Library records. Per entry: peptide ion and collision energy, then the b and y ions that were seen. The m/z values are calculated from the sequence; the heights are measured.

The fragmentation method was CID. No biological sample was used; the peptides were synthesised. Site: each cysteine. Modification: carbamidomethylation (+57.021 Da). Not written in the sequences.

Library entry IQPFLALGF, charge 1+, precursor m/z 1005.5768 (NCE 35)
- 486.2711 (3) b4
- 520.3130 (2) y5
- 599.3552 (20) b5
- 670.3923 (36) b6
- 764.4341 (95) y7
- 783.4763 (100) b7
- 840.4978 (53) b8

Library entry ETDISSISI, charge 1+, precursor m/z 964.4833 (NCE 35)
- 459.2086 (7) b4
- 506.2820 (7) y5
- 546.2406 (10) b5
- 619.3661 (3) y6
- 633.2726 (22) b6
- 734.3931 (2) y7
- 746.3567 (100) b7
- 833.3887 (33) b8

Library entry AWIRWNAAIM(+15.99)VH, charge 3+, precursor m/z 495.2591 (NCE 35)
- 258.1237 (17) b2
- 293.6545 (2) y5++
- 329.1731 (1) y6++
- 371.2078 (2) b3
- 386.1945 (1) y7++
- 402.1806 (6) y3
- 414.2192 (4) b6++
- 449.7378 (22) b7++
- 479.2342 (5) y8++
- 485.2563 (15) b8++
- 515.2646 (19) y4
- 527.3089 (2) b4
- 541.7983 (2) b9++
- 557.2847 (11) y9++
- 586.3018 (19) y5
- 613.8268 (100) y10++
- 615.3160 (20) b10++
- 657.3389 (5) y6
- 664.8502 (1) b11++
- 706.8665 (3) y11++
- 713.3882 (2) b5
- 827.4311 (1) b6
- 898.4683 (2) b7

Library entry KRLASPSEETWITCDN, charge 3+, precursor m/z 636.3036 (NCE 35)
- 248.0877 (5) y2
- 278.6819 (2) b5++
- 370.7243 (2) b7++
- 408.1183 (12) y3
- 435.2456 (6) b8++
- 469.3245 (1) b4
- 499.7669 (7) b9++
- 509.1660 (37) y4
- 550.2908 (12) b10++
- 556.3566 (3) b5
- 622.2501 (13) y5
- 643.3304 (9) b11++
- 699.8724 (100) b12++
- 750.3963 (74) b13++
- 808.3294 (7) y6
- 830.4116 (63) b14++
- 887.9250 (100) b15++
- 889.9044 (2) y15++
- 909.3771 (3) y7
- 1038.4197 (2) y8

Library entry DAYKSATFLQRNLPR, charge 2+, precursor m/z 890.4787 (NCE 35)
- 272.1717 (3) y2
- 350.1347 (1) b3
- 385.2558 (3) y3
- 499.2987 (8) y4
- 565.2617 (3) b5
- 608.3515 (3) y10++
- 636.2988 (2) b6
- 651.8675 (6) y11++
- 655.3998 (2) y5
- 698.3544 (2) b12++
- 715.9150 (7) y12++
- 737.3464 (2) b7
- 754.8964 (3) b13++
- 783.4584 (3) y6
- 797.4467 (8) y13++
- 803.4229 (4) b14++
- 832.9652 (100) y14++
- 997.4989 (1) b9
- 1043.6108 (2) y8
- 1125.5575 (1) b10
- 1144.6586 (2) y9
- 1215.6957 (2) y10
- 1281.6586 (4) b11
- 1302.7277 (2) y11
- 1395.7015 (4) b12
- 1508.7856 (9) b13
- 1605.8384 (2) b14

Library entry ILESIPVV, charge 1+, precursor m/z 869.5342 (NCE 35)
- 314.2074 (26) y3
- 356.2180 (2) b3
- 427.2915 (3) y4
- 443.2500 (10) b4
- 556.3341 (53) b5
- 643.3661 (22) y6
- 653.3868 (13) b6
- 752.4553 (100) b7
- 756.4502 (2) y7

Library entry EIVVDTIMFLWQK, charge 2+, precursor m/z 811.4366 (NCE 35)
- 243.1339 (37) b2
- 275.1714 (3) y2
- 342.2024 (11) b3
- 426.7255 (3) y6++
- 441.2708 (3) b4
- 461.2507 (100) y3
- 556.2977 (5) b5
- 574.3348 (50) y4
- 591.3048 (5) y9++
- 640.8390 (18) y10++
- 657.3454 (8) b6
- 690.3732 (8) y11++
- 721.4032 (71) y5
- 746.9153 (18) y12++
- 770.4294 (42) b7
- 852.4437 (84) y6
- 901.4699 (34) b8
- 965.5277 (18) y7
- 1048.5383 (37) b9
- 1066.5754 (29) y8
- 1161.6224 (82) b10
- 1181.6023 (47) y9
- 1280.6708 (24) y10
- 1347.7018 (13) b11
- 1379.7391 (97) y11
- 1475.7603 (16) b12

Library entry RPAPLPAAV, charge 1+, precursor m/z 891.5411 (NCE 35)
- 254.1611 (13) b2
- 325.1983 (6) b3
- 357.2133 (54) y4
- 422.2510 (10) b4
- 470.2973 (5) y5
- 535.3351 (32) b5
- 567.3501 (41) y6
- 632.3879 (4) b6
- 638.3872 (23) y7
- 703.4250 (25) b7
- 735.4399 (40) y8
- 774.4621 (100) b8

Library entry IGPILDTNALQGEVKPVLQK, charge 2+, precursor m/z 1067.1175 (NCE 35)
- 381.2496 (10) b4
- 388.2554 (12) y3
- 487.3239 (3) y4
- 494.3337 (8) b5
- 563.3350 (4) y10++
- 584.3766 (97) y5
- 609.3607 (15) b6
- 619.8770 (2) y11++
- 655.3956 (2) y12++
- 710.4083 (4) b7
- 712.4716 (52) y6
- 762.9409 (8) y14++
- 775.4329 (2) b15++
- 811.5400 (42) y7
- 820.4543 (11) y15++
- 824.4512 (7) b8
- 873.4935 (2) b17++
- 876.9963 (43) y16++
- 895.4883 (22) b9
- 933.5384 (3) y17++
- 940.5826 (17) y8
- 982.0648 (66) y18++
- 994.0648 (22) b19++
- 997.6041 (100) y9
- 1008.5724 (25) b10
- 1010.5755 (34) y19++
- 1125.6626 (34) y10
- 1136.6310 (36) b11
- 1193.6525 (7) b12
- 1238.7467 (59) y11
- 1309.7838 (35) y12
- 1322.6951 (34) b13
- 1421.7634 (57) b14
- 1423.8268 (34) y13
- 1524.8744 (61) y14
- 1549.8584 (40) b15
- 1639.9014 (47) y15
- 1646.9113 (3) b16
- 1745.9796 (18) b17
- 1752.9855 (18) y16
- 1859.0637 (11) b18
- 1866.0695 (1) y17
- 1987.1222 (1) b19